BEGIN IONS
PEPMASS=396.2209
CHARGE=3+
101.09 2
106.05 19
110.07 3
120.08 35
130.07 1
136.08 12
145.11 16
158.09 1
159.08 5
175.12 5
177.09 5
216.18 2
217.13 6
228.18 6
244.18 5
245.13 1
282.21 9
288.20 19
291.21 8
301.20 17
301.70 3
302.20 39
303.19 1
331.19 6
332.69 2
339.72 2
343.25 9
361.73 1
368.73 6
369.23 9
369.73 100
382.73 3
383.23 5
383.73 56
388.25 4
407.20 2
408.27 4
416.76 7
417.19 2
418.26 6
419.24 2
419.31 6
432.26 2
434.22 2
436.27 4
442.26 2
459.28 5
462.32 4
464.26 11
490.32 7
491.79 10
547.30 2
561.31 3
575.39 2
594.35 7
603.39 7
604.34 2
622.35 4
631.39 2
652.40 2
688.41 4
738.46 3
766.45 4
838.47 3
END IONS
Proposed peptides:
1) [iTRAQ4plex]-WK[iTRAQ4plex]YPFAS | secure, 99%
Mods: an iTRAQ 4-plex tag on the N-terminus and an iTRAQ 4-plex tag on K2
Molecular formula: C54[13C]6H83N11[15N]2O12
Mass error: -1.5 ppm
Explained intensity: 39%
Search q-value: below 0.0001
Protein: Cilia- and flagella-associated protein 52 (Cfap52, Q5F201)
Residues: 614-620
Measured neutral mass: 1185.641 Da
Peak annotations: 106.05: y1; 177.09: y2; 331.19: b1; 603.39: b2; 302.20: b2^2; 766.45: b3; 383.73: b3^2; 432.26: b4^2; 159.08: y2-H2O; 303.19: a1; 575.39: a2; 738.46: a3; 120.08: immonium F; 136.08: immonium Y; 145.11: intact tag

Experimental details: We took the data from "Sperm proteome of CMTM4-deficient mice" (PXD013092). The specimen is from Mus musculus. Sample conditions: material: sperm; itraq mix: Cmtm4 knockout and wild type. Protein digestion was performed with trypsin. MS used: Q Exactive.